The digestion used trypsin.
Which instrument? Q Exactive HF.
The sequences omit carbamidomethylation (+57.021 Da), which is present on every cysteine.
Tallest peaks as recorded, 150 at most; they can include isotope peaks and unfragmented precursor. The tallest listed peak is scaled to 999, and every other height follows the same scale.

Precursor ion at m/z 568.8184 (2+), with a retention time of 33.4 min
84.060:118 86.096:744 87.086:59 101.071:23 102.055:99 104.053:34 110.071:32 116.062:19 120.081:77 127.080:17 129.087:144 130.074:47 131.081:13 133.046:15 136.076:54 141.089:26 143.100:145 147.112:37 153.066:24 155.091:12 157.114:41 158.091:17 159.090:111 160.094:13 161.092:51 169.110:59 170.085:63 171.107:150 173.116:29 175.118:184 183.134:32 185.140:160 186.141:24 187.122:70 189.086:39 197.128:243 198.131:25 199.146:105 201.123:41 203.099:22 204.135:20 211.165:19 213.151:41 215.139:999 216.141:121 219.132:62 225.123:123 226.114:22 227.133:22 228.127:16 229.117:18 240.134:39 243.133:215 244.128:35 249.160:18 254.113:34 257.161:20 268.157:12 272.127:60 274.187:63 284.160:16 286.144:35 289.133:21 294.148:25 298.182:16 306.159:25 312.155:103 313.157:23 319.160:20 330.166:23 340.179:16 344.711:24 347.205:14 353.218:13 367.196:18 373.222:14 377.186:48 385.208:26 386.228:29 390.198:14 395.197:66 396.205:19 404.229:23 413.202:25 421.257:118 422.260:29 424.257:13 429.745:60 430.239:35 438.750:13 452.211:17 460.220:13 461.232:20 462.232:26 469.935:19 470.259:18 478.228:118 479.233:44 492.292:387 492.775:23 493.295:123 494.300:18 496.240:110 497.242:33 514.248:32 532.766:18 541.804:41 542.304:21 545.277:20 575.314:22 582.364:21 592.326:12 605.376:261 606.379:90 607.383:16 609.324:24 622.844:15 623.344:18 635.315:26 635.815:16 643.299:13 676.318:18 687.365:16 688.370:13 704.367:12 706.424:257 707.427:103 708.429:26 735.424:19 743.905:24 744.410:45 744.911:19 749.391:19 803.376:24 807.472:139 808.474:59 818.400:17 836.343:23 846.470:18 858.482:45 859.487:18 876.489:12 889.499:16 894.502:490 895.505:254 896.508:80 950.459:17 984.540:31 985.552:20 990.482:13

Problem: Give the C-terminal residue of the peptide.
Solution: The residue is arginine (R).

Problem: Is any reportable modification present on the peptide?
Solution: None to report.

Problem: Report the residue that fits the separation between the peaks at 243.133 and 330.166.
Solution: The step is 87.033; serine (S) has residue mass 87.032 and matches it.

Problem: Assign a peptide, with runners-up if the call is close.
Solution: EISTTIAFVR - 0.99

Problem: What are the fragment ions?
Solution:
86.096: imm L/I
102.055: a1
120.081: imm F
158.091: y1-NH3
161.092: ST-CO internal
175.118: y1
189.086: ST internal
201.123: IS internal
215.139: a2
216.141: a2 isotope
225.123: b2-H2O
243.133: b2
257.161: y2-NH3
274.187: y2
312.155: b3-H2O
313.157: b3-H2O isotope
330.166: b3
344.711: y6-H2O++
404.229: y3-NH3
413.202: b4-H2O
421.257: y3
422.260: y3 isotope
438.750: y8-H2O++
492.292: y4
493.295: y4 isotope
494.300: y4 2nd isotope
514.248: b5-H2O
605.376: y5
606.379: y5 isotope
607.383: y5 2nd isotope
706.424: y6
707.427: y6 isotope
708.429: y6 2nd isotope
807.472: y7
808.474: y7 isotope
876.489: y8-H2O
894.502: y8
895.505: y8 isotope
896.508: y8 2nd isotope